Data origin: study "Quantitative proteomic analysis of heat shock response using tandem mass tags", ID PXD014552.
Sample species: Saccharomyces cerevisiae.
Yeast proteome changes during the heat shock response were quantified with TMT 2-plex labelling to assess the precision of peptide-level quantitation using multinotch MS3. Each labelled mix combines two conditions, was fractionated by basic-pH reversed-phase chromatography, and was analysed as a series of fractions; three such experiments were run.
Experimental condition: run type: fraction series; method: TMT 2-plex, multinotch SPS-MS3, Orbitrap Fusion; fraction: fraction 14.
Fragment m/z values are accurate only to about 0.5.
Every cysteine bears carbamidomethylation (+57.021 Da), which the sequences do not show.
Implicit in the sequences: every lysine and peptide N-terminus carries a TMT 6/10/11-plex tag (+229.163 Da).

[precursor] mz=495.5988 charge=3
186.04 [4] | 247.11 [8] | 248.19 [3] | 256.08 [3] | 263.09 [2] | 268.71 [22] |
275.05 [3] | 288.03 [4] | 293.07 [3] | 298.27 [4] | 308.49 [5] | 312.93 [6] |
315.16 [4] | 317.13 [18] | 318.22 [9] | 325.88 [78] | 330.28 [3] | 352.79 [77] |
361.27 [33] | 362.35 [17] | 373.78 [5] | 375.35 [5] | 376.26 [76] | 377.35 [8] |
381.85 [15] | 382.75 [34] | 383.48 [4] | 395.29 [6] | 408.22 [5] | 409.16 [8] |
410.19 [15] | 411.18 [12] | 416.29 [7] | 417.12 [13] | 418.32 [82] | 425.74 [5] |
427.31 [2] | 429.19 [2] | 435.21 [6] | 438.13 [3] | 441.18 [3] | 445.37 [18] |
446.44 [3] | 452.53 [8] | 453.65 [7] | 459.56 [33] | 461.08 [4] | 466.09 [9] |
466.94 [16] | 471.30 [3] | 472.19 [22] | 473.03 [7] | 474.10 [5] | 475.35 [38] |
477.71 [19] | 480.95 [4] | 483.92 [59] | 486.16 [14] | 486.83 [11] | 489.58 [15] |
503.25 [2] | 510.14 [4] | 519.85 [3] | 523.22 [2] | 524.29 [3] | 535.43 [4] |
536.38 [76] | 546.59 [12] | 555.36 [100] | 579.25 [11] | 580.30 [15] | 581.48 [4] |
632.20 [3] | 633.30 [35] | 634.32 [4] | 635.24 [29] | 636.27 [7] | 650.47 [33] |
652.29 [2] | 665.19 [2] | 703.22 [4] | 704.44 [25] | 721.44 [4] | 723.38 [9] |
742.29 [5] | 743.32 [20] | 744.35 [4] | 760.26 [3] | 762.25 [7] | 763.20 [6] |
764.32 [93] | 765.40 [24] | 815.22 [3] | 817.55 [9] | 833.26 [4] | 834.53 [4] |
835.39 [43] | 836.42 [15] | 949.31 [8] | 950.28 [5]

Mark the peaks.
y1 +K 376.26, y2 +C 536.38, y2^2 268.71, y3 +N 650.47, y3^2 325.88, y4 +A 721.44, y4^2 361.27, b2 +EI 472.19, b3 +Y 635.24, b4 +E 764.32, b4^2 382.75, b5 +A 835.39, b5^2 418.32, b6 +N 949.31, b6^2 475.35, b7^2 +C 555.36, b5-H2O^2 409.16, precursor-H2O^3 489.58, y1 iso1 377.35, b2 iso1 473.03, b3 iso1 636.27, b4 iso1 765.40, b5 iso1 836.42, b6 iso1 950.28

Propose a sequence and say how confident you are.
EIYEANCK - 99%

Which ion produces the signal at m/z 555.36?
Ion b7^2 is the peak at m/z 555.36: the first 7 residues (EIYEANC), charge 2+.

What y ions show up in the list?
y1, y2, y3 and y4.